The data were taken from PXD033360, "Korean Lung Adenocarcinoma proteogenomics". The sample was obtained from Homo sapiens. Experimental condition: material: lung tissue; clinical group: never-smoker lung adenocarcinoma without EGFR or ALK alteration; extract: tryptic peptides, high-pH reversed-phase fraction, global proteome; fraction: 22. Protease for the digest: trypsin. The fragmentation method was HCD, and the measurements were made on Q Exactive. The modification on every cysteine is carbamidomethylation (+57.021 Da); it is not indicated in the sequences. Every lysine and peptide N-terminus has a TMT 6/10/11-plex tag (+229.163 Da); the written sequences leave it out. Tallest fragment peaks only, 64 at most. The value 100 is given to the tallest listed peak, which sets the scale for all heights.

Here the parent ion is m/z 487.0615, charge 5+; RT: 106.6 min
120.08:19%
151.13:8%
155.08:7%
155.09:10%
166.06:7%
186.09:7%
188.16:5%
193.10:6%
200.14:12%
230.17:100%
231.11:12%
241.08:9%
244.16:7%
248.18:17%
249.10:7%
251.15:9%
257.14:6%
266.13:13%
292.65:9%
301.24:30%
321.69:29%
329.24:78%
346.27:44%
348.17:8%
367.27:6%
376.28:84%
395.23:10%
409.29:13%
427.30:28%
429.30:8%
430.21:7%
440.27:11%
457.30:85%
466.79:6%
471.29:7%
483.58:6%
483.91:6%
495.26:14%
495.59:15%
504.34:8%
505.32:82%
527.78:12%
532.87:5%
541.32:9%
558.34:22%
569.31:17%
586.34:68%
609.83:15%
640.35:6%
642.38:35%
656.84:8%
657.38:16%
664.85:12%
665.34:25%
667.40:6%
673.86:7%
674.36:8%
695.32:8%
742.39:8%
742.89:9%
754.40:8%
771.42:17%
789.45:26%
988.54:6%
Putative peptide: VQEANIHQFM[+15.9949]AQFHEK (fairly confident)
Modified residues: oxidation on M10 | Molecular formula: C103[13C]8H169N27[15N]2O30S | Calculated monoisotopic mass: 2430.2520 Da | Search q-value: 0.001 | Protein's organism: Homo sapiens | Stretches of unproven order: I6-M10, A11-Q12
Fragment ions:
120.08:19% immonium F
151.13:8% ?
155.08:7% ?
155.09:10% ?
166.06:7% ?
186.09:7% internal AN
188.16:5% ?
193.10:6% ?
200.14:12% ?
230.17:100% whole tag
231.11:12% ?
241.08:9% ?
244.16:7% y2-H2O^2
248.18:17% ?
249.10:7% ?
251.15:9% internal IH
257.14:6% ?
266.13:13% internal HQ
292.65:9% ?
301.24:30% a1
321.69:29% y3^2
329.24:78% b1
346.27:44% ?
348.17:8% ?
367.27:6% ?
376.28:84% y1
395.23:10% y4^2
409.29:13% ?
427.30:28% ?
429.30:8% a2
430.21:7% ?
440.27:11% b2-NH3
457.30:85% b2
466.79:6% ?
471.29:7% ?
483.58:6% ?
483.91:6% ?
495.26:14% ?
495.59:15% ?
504.34:8% ?
505.32:82% y2
527.78:12% ?
532.87:5% ?
541.32:9% ?
558.34:22% a3
569.31:17% b3-NH3
586.34:68% b3
609.83:15% ?
640.35:6% b4-NH3
642.38:35% y3
656.84:8% ?
657.38:16% b4
664.85:12% ?
665.34:25% ?
667.40:6% ?
673.86:7% ?
674.36:8% ?
695.32:8% ?
742.39:8% ?
742.89:9% ?
754.40:8% b5-NH3
771.42:17% b5
789.45:26% y4
988.54:6% y6